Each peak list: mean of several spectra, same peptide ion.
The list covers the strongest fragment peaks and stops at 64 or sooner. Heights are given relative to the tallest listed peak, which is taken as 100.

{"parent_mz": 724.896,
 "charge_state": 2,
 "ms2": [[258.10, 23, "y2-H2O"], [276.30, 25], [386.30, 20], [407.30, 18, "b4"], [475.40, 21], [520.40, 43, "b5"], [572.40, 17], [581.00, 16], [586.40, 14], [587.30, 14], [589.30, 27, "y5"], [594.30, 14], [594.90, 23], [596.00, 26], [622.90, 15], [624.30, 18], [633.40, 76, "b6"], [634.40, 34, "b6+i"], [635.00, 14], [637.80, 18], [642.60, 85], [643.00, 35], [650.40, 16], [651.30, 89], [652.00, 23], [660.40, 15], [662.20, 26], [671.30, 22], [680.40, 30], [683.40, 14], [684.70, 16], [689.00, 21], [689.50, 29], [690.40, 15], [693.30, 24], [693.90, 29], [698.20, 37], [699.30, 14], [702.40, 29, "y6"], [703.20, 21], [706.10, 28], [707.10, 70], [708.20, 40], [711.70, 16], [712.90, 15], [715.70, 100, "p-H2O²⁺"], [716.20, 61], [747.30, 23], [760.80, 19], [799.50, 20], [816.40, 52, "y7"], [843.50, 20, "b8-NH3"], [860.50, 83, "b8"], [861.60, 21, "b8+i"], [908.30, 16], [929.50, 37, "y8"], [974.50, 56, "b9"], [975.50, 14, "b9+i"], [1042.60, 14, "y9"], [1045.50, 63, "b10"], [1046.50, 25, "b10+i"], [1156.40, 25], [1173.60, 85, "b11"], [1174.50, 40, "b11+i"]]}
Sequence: VGHILLNLNAQQE
Match probability: 99%
Modified residues: none
Theoretical neutral mass: 1447.7783 Da
Intensity explained: 43%
Organism: Schizosaccharomyces pombe

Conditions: The sample comes from Schizosaccharomyces pombe. MS2 fragmentation method: CID. The fragment scans are low resolution (about ±0.5 m/z).